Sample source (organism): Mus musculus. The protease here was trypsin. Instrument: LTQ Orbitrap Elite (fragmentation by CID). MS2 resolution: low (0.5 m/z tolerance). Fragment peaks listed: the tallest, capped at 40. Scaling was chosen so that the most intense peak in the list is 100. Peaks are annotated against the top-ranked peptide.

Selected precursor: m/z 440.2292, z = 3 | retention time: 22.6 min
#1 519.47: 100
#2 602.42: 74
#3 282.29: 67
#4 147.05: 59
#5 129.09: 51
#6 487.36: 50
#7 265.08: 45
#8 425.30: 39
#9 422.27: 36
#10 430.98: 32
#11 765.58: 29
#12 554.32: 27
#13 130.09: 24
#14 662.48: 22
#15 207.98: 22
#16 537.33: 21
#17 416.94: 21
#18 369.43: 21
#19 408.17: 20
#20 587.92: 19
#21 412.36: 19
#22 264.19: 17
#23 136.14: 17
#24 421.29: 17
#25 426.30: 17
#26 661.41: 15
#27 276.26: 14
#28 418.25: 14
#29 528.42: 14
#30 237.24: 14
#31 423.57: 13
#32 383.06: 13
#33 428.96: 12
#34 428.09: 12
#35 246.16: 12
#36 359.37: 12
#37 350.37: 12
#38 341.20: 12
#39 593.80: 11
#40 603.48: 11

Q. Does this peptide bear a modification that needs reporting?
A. Yes, this peptide has carbamidomethylation on the N-terminus.

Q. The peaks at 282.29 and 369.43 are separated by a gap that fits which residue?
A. A gap of 87.14 fits serine (S), residue mass 87.03.

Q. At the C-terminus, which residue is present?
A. Lysine [K].

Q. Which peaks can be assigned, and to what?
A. y(1)-H2O 129.09; imm. Y 136.14; y(1) 147.05; y(2) 246.16; b(2)-H2O 264.19; b(2) 282.29; b(6)-H2O²⁺ 350.37; b(6)²⁺ 359.37; b(3) 369.43; b(7)²⁺ 416.94; y(4) 487.36; y(9)²⁺ 519.47; b(9)-H2O²⁺ 528.42; b(9)²⁺ or b(5)-NH3 537.33; b(5) 554.32; y(10)²⁺ 587.92; y(5) 602.42; y(5) isotope 603.48; y(6) 765.58

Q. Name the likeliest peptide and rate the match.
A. (+57.02)-SHSGKYDLQVK, high

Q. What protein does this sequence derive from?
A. Myosin-binding protein C, slow-type (Mybpc1, A0A571BEN1), residues 873 to 883.

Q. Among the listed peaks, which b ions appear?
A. b2, b3, b5, b6 and b7.